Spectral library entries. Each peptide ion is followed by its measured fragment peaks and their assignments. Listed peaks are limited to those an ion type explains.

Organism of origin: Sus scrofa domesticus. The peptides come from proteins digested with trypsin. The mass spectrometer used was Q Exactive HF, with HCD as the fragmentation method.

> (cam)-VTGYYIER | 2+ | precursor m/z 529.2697
74.061 [3] imm. T
86.097 [14] imm. L/I
129.102 [100] a1+
136.076 [11] imm. Y
175.119 [14] y1+
230.150 [7] a2+
240.135 [3] b2-H2O+
258.145 [4] b2+
287.135 [2] y2-NH3+
297.156 [3] b3-H2O+
304.163 [2] y2+
322.140 [2] TGY internal
384.156 [3] GYY internal
417.246 [3] y3+
580.310 [7] y4+
743.375 [4] y5+
800.394 [27] y6+
901.441 [18] y7+
How sure: 85%